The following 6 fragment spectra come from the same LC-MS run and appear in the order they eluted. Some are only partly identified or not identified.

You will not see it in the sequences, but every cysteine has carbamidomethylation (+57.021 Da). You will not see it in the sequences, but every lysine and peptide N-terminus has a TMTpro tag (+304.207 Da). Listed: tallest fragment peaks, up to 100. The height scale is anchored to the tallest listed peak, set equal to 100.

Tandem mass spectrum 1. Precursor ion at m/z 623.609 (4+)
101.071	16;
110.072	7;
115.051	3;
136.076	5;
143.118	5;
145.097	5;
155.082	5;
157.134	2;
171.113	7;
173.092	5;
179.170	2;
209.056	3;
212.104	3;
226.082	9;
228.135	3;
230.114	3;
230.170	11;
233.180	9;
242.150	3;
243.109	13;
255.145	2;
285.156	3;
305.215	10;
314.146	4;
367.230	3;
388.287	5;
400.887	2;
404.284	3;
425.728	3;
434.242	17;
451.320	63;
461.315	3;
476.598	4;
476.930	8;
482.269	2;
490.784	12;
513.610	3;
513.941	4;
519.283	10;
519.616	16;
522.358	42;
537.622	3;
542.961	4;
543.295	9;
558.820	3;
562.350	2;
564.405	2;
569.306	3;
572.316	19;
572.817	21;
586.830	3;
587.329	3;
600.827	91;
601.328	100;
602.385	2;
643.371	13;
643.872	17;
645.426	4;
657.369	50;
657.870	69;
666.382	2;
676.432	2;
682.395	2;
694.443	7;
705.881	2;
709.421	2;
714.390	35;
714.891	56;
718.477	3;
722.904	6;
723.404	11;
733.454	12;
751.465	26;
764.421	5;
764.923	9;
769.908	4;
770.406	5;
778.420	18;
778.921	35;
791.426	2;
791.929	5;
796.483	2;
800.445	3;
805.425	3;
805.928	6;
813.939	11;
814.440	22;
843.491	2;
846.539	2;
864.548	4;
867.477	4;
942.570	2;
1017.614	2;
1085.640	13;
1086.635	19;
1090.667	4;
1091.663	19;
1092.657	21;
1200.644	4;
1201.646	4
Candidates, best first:
  RPHGDIYGINQALGATAK isolated at M+1 99%
Modified residues: only the fixed ones
Share of listed intensity explained: 79%
Observed mass: 2490.407 Da (M+1 peak)
Interpreted peaks:
* 451.320 = y1
* 522.358 = y2
* 694.443 = y4
* 751.465 = y5
* 864.548 = y6
* 461.315 = b1
* 867.477 = b5
* 434.242 = b5++
* 490.784 = b6++
* 572.316 = b7++
* 1200.644 = b8
* 600.827 = b8++
* 400.887 = b8+++
* 657.369 = b9++
* 714.390 = b10++
* 476.598 = b10+++
* 778.420 = b11++
* 519.283 = b11+++
* 813.939 = b12++
* 542.961 = b12+++
* 676.432 = y4-H2O
* 733.454 = y5-H2O
* 367.230 = y5-H2O++
* 846.539 = y6-H2O
* 425.728 = b5-NH3++
* 482.269 = b6-NH3++
* 705.881 = b10-NH3++
* 769.908 = b11-NH3++
* 805.425 = b12-NH3++
* 143.118 = internal GI-CO
* 145.097 = internal AT-CO
* 155.082 = internal AT-H2O
* 171.113 = internal GI
* 173.092 = internal AT
* 212.104 = internal GAT-H2O
* 228.135 = internal IN
* 230.114 = internal GAT
* 242.150 = internal ALG
* 243.109 = internal NQ
* 285.156 = internal GIN
* 314.146 = internal NQA
* 101.071 = Q immonium
* 110.072 = H immonium
* 136.076 = Y immonium
* 305.215 = intact tag
* 476.930 = b10+++ isotope
* 519.616 = b11+++ isotope
* 543.295 = b12+++ isotope
* 572.817 = b7++ isotope
* 601.328 = b8++ isotope
* 657.870 = b9++ isotope
* 714.891 = b10++ isotope
* 770.406 = b11-NH3++ isotope
* 778.921 = b11++ isotope
* 805.928 = b12-NH3++ isotope
* 814.440 = b12++ isotope
* 1201.646 = b8 isotope

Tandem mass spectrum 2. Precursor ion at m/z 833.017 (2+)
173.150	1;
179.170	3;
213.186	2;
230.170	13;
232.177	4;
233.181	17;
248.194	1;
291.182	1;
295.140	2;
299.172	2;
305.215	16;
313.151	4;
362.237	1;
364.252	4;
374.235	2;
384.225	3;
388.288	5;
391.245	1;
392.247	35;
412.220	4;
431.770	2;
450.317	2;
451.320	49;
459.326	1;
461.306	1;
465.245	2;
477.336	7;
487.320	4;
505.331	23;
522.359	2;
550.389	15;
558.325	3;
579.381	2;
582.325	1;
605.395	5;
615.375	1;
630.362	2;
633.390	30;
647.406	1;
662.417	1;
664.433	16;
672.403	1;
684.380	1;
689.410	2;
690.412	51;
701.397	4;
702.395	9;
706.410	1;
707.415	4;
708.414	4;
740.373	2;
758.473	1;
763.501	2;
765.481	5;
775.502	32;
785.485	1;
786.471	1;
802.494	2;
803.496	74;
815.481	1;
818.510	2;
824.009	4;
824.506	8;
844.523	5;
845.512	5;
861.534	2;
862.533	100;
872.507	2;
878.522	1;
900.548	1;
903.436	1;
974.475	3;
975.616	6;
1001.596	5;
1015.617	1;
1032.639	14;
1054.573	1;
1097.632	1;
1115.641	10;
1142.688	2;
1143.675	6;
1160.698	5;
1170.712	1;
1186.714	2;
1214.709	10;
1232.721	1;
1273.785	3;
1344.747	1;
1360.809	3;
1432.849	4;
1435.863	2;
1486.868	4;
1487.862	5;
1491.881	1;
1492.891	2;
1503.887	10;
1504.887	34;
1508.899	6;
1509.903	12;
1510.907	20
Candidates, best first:
  SIQGLPTNVK 99%
Modified residues: only the fixed ones
Share of listed intensity explained: 72%
Observed mass: 1664.019 Da
Interpreted peaks:
* 451.320 = y1
* 550.389 = y2
* 664.433 = y3
* 765.481 = y4
* 862.533 = y5
* 431.770 = y5++
* 975.616 = y6
* 1032.639 = y7
* 1160.698 = y8
* 1273.785 = y9
* 392.247 = b1
* 505.331 = b2
* 633.390 = b3
* 690.412 = b4
* 803.496 = b5
* 900.548 = b6
* 1001.596 = b7
* 1115.641 = b8
* 1214.709 = b9
* 647.406 = y3-NH3
* 844.523 = y5-H2O
* 845.512 = y5-NH3
* 1015.617 = y7-NH3
* 1142.688 = y8-H2O
* 1143.675 = y8-NH3
* 487.320 = b2-H2O
* 615.375 = b3-H2O
* 672.403 = b4-H2O
* 785.485 = b5-H2O
* 786.471 = b5-NH3
* 1097.632 = b8-H2O
* 364.252 = a1
* 477.336 = a2
* 605.395 = a3
* 662.417 = a4
* 775.502 = a5
* 1186.714 = a9
* 824.009 = prec-H2O++
* 824.506 = prec-NH3++
* 295.140 = internal PTN-H2O
* 299.172 = internal IQG
* 313.151 = internal PTN
* 412.220 = internal PTNV
* 305.215 = intact tag

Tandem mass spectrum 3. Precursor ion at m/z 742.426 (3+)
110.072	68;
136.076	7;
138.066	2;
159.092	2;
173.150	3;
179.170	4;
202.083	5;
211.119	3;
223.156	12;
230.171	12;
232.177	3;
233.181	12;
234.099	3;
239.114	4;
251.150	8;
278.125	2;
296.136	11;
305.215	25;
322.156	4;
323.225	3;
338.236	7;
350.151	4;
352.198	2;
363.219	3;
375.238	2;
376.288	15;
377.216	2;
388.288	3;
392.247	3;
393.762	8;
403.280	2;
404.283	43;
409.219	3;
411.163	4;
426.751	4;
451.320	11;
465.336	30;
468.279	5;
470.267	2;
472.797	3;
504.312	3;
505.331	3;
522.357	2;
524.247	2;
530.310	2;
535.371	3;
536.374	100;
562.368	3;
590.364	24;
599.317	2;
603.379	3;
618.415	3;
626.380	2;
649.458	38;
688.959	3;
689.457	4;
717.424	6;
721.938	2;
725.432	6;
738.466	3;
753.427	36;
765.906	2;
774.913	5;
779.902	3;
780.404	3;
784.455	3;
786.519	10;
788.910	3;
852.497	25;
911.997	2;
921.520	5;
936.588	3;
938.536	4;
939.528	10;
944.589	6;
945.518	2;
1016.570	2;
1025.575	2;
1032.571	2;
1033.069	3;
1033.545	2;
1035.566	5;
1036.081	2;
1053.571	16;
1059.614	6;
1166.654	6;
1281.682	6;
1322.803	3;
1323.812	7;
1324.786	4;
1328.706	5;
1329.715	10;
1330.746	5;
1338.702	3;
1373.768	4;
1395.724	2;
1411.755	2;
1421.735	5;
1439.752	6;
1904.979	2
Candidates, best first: no reliable match
Observed mass: 2224.256 Da

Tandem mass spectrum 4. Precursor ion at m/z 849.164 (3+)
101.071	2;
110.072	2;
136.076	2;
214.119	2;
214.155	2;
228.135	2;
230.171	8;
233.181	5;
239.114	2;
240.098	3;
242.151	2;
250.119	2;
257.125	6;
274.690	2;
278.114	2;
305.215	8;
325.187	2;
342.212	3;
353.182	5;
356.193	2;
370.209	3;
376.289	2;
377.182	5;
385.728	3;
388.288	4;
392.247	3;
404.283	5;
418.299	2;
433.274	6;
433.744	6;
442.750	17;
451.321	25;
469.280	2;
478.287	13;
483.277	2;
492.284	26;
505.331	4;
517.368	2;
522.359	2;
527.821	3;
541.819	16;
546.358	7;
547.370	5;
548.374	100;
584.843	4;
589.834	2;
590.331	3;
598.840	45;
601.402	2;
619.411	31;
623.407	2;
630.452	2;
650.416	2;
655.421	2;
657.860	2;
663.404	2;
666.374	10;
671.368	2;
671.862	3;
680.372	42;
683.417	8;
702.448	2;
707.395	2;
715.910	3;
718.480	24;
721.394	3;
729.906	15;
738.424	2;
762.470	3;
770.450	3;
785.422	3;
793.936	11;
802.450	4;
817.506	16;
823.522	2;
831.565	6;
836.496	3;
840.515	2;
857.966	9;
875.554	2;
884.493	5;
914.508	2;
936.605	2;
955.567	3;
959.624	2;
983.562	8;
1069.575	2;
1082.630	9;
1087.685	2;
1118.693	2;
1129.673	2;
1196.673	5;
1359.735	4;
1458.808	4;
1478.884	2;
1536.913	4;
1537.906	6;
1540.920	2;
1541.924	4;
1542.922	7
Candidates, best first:
  QLHSNVVNYVQQIVAPK 99%
Modified residues: only the fixed ones
Share of listed intensity explained: 76%
Observed mass: 2544.470 Da
Interpreted peaks:
* 451.321 = y1
* 548.374 = y2
* 274.690 = y2++
* 619.411 = y3
* 718.480 = y4
* 831.565 = y5
* 959.624 = y6
* 1087.685 = y7
* 433.274 = b1
* 546.358 = b2
* 683.417 = b3
* 342.212 = b3++
* 770.450 = b4
* 385.728 = b4++
* 884.493 = b5
* 442.750 = b5++
* 983.562 = b6
* 492.284 = b6++
* 1082.630 = b7
* 541.819 = b7++
* 1196.673 = b8
* 598.840 = b8++
* 1359.735 = b9
* 680.372 = b9++
* 1458.808 = b10
* 729.906 = b10++
* 793.936 = b11++
* 857.966 = b12++
* 914.508 = b13++
* 601.402 = y3-H2O
* 433.744 = b5-H2O++
* 483.277 = b6-H2O++
* 589.834 = b8-H2O++
* 590.331 = b8-NH3++
* 671.368 = b9-H2O++
* 671.862 = b9-NH3++
* 721.394 = b10-NH3++
* 785.422 = b11-NH3++
* 655.421 = a3
* 955.567 = a6
* 214.119 = internal NV
* 214.155 = internal QI-CO
* 228.135 = internal VQ
* 242.151 = internal QI
* 250.119 = internal NY-CO
* 257.125 = internal QQ
* 278.114 = internal NY
* 356.193 = internal VQQ
* 370.209 = internal QQI
* 377.182 = internal VNY
* 469.280 = internal VQQI
* 101.071 = Q immonium
* 110.072 = H immonium
* 136.076 = Y immonium
* 305.215 = intact tag

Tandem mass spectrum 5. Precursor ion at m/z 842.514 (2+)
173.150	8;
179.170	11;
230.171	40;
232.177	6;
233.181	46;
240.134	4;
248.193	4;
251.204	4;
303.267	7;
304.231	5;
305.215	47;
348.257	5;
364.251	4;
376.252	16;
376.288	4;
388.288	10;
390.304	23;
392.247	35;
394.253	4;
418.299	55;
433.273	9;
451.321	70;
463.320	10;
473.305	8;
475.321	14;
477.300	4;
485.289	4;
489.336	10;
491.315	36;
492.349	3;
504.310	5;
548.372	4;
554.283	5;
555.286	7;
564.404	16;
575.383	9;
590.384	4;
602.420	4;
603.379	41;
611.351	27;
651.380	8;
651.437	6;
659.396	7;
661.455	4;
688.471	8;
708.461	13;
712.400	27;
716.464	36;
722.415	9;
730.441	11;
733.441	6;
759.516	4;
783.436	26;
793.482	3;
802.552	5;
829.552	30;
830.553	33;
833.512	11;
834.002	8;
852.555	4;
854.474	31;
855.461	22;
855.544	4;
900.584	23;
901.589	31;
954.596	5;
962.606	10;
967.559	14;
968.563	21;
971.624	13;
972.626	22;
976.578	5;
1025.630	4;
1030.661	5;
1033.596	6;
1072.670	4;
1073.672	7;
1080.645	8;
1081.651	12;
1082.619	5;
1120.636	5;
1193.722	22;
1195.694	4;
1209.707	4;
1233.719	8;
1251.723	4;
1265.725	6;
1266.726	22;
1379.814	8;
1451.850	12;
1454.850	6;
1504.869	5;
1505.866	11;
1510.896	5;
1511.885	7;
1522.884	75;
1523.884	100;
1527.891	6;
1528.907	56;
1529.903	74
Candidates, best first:
  LGQLLAATCK isolated at M+1 99%
Modified residues: only the fixed ones
Share of listed intensity explained: 42%
Observed mass: 1683.013 Da (M+1 peak)
Interpreted peaks:
* 451.321 = y1
* 611.351 = y2
* 712.400 = y3
* 783.436 = y4
* 854.474 = y5
* 967.559 = y6
* 1080.645 = y7
* 1265.725 = y9
* 418.299 = b1
* 475.321 = b2
* 603.379 = b3
* 716.464 = b4
* 829.552 = b5
* 900.584 = b6
* 971.624 = b7
* 1072.670 = b8
* 954.596 = b7-NH3
* 390.304 = a1
* 575.383 = a3
* 688.471 = a4
* 305.215 = intact tag
* 830.553 = b5 isotope
* 901.589 = b6 isotope
* 968.563 = y6 isotope
* 972.626 = b7 isotope
* 1073.672 = b8 isotope
* 1081.651 = y7 isotope
* 1266.726 = y9 isotope

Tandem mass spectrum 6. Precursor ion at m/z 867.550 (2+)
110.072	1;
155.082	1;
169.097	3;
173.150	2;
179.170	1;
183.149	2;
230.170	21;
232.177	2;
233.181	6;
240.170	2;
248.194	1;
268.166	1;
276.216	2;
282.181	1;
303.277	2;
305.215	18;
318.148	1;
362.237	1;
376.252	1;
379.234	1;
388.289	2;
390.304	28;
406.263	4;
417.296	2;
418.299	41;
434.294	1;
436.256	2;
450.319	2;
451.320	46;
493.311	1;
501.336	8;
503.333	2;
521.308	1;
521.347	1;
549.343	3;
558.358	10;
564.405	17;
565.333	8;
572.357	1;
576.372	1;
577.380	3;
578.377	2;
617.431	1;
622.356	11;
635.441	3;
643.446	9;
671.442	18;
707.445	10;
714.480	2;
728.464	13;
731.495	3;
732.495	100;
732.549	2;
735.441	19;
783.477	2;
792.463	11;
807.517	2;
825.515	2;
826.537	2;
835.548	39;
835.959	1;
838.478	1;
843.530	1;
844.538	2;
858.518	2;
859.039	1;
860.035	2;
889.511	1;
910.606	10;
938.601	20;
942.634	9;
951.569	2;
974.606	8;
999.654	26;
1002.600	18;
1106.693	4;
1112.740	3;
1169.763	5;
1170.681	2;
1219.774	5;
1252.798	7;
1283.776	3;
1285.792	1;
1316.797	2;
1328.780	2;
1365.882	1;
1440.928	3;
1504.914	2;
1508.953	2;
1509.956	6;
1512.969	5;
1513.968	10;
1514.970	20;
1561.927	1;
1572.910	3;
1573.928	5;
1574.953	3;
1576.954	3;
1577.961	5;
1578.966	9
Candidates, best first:
  IM[Oxidation]GIGPIPAIK 99%
Modified residues: oxidation on M2
Share of listed intensity explained: 73%
Observed mass: 1733.085 Da
Interpreted peaks:
* 451.320 = y1
* 564.405 = y2
* 635.441 = y3
* 732.495 = y4
* 942.634 = y6
* 999.654 = y7
* 1112.740 = y8
* 1169.763 = y9
* 1316.797 = y10
* 418.299 = b1
* 565.333 = b2
* 622.356 = b3
* 735.441 = b4
* 792.463 = b5
* 889.511 = b6
* 1002.600 = b7
* 1170.681 = b9
* 1283.776 = b10
* 434.294 = y1-NH3
* 617.431 = y3-H2O
* 714.480 = y4-H2O
* 1252.798 = y10-CH4SO
* 501.336 = b2-CH4SO
* 558.358 = b3-CH4SO
* 671.442 = b4-CH4SO
* 728.464 = b5-CH4SO
* 825.515 = b6-CH4SO
* 938.601 = b7-CH4SO
* 1106.693 = b9-CH4SO
* 1219.774 = b10-CH4SO
* 390.304 = a1
* 707.445 = a4
* 974.606 = a7
* 835.548 = prec-CH4SO++
* 859.039 = prec-NH3++
* 155.082 = internal GP
* 169.097 = internal PA
* 268.166 = internal IGP
* 282.181 = internal IPA
* 318.148 = internal M[Oxidation]GI
* 379.234 = internal PIPA
* 305.215 = intact tag

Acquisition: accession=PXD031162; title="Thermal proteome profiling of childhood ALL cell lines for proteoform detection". The biological material was derived from Homo sapiens. Cells heated 3 min at 8 temperatures (41–63 °C), freeze-thaw lysis, soluble fraction digested with Lys-C/trypsin, TMTpro 16-plex labeled (two cell lines per set), HiRIEF fractionation (pI 3-10), nanoLC C18 on Q Exactive HF, DDA top5 HCD. Experimental condition: material: cells; health: childhood B cell precursor acute lymphoblastic leukemia; extract: soluble protein after heat treatment; fraction: 56. The sample was digested using trypsin. Instrument used: Q Exactive HF. Fragmentation used: HCD.